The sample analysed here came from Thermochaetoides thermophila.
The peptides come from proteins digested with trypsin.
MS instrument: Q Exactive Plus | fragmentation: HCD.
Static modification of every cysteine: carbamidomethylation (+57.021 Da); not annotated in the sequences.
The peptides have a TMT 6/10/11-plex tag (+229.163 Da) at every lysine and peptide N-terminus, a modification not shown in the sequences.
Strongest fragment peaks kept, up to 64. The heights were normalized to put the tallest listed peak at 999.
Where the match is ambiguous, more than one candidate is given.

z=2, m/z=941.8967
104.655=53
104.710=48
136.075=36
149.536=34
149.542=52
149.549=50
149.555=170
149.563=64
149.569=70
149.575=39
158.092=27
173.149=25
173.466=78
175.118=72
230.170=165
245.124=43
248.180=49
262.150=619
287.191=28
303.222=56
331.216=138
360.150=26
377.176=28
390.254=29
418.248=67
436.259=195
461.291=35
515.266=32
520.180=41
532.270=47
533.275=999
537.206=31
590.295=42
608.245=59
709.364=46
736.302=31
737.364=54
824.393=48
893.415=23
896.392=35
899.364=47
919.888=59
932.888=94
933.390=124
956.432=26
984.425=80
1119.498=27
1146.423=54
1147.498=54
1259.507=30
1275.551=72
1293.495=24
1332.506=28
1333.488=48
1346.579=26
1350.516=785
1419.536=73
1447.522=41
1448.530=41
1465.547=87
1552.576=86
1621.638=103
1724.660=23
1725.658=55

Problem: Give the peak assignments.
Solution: {"175.118": "y1 +R", "262.150": "y2 +S", "377.176": "y3 +D", "537.206": "y4 +C", "608.245": "y5 +A", "736.302": "y6 +Q", "899.364": "y7 +Y", "1146.423": "y9 +SC", "1293.495": "y10 +F", "1350.516": "y11 +G", "1465.547": "y12 +N(deam)", "1552.576": "y13 +S", "331.216": "b1 +T", "418.248": "b2 +S", "533.275": "b3 +N(deam)", "590.295": "b4 +G", "737.364": "b5 +F", "824.393": "b6 +S", "984.425": "b7 +C", "1147.498": "b8 +Y", "1275.551": "b9 +Q", "1346.579": "b10 +A", "1621.638": "b12 +CD", "158.092": "y1-17", "245.124": "y2-17", "360.150": "y3-17", "520.180": "y4-17", "1332.506": "y11-18", "1333.488": "y11-17", "1447.522": "y12-18", "515.266": "b3-18", "303.222": "a1", "390.254": "a2", "956.432": "a7", "1119.498": "a8", "932.888": "precursor-18^2", "933.390": "precursor-17^2", "136.075": "Y immonium", "230.170": "tag ion", "1448.530": "y12-18 M+1"}

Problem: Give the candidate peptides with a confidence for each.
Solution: TSN(deam)GFSCYQACDSR [0.99]

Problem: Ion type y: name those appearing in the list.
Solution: y1, y2, y3, y4, y5, y6, y7, y9, y10, y11, y12 and y13.

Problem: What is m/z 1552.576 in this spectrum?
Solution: What appears at m/z 1552.576 is y13, namely the last 13 residues (SNGFSCYQACDSR), charge 1+.